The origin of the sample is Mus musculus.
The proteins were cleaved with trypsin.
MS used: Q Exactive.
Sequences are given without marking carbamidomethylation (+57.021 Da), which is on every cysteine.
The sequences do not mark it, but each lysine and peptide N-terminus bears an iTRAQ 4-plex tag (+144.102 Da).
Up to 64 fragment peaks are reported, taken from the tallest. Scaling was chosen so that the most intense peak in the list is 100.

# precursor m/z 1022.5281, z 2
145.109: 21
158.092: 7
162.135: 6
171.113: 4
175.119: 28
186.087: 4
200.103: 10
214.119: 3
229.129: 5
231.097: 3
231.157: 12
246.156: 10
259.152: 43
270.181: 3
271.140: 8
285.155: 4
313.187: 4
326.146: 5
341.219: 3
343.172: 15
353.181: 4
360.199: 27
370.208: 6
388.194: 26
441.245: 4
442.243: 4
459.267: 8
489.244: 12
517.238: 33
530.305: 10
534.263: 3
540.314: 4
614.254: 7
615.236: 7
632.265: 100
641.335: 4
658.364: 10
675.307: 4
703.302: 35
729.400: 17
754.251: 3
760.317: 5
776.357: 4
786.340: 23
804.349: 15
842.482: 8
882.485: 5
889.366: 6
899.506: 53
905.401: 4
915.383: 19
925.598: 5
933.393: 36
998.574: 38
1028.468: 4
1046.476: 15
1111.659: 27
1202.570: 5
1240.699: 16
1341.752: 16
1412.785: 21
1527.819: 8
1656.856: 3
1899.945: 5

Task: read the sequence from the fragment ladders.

The precursor sits at m/z 1022.5281 with charge 2+, so the neutral mass is 2043.042 Da.

y ions read from the C-terminal end; the starting point is water plus a proton (19.018):
y1 175.119: +156.101 = R
y2 246.156: +71.037 = A
y3 360.199: +114.043 = N
y4 459.267: +99.068 = V
y5 530.305: +71.038 = A
y6 658.364: +128.059 = Q
y7 729.400: +71.036 = A
y8 842.482: +113.082 = L/I
y9 899.506: +57.024 = G
y10 998.574: +99.068 = V
y11 1111.659: +113.085 = L/I
y12 1240.699: +129.040 = E
y13 1341.752: +101.053 = T
y14 1412.785: +71.033 = A
y15 1527.819: +115.034 = D
y16 1656.856: +129.037 = E
From the final y ion to the whole peptide (MH+): 387.19 = maybe D + Q, or E + N, or G + W, after taking off the terminal +144.10; order not shown

b series (read from the N-terminus; start 1.007, a proton):
b1 259.152: +258.145 = N with the terminal +144.10
b2 388.194: +129.042 = E
b3 517.238: +129.044 = E
b4 632.265: +115.027 = D
b5 703.302: +71.037 = A
b6 804.349: +101.047 = T
b7 933.393: +129.044 = E
b8 1046.476: +113.083 = L/I
b? 1202.570: +156.094 = maybe R, or G + V; order not shown

Calculated mass 2043.035 Da; matched peptide NEEDATELVGLAQAVNAR. These steps cannot tell L from I.

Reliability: 99%
Peak labels: 145.109 = intact tag, 158.092 = y1-NH3, 171.113 = int(GL), 175.119 = y1, 186.087 = int(NA), 200.103 = int(AQ), 214.119 = int(VN), 229.129 = y2-NH3, 231.097 = int(TE), 231.157 = a1, 246.156 = y2, 259.152 = b1, 270.181 = int(LVG), 271.140 = int(AQA), 285.155 = int(AVN), 313.187 = int(LAQ), 341.219 = int(VGLA), 343.172 = y3-NH3, 360.199 = y3, 370.208 = int(GLAQ), 388.194 = b2, 442.243 = y4-NH3, 459.267 = y4, 489.244 = a3, 517.238 = b3, 530.305 = y5, 614.254 = b4-H2O, 615.236 = b4-NH3, 632.265 = b4, 641.335 = y6-NH3, 658.364 = y6, 675.307 = a5, 703.302 = b5, 729.400 = y7, 776.357 = a6, 786.340 = b6-H2O, 804.349 = b6, 842.482 = y8, 882.485 = y9-NH3, 899.506 = y9, 905.401 = a7, 915.383 = b7-H2O, 933.393 = b7, 998.574 = y10, 1028.468 = b8-H2O, 1046.476 = b8, 1111.659 = y11, 1202.570 = b10, 1240.699 = y12, 1341.752 = y13, 1412.785 = y14, 1527.819 = y15, 1656.856 = y16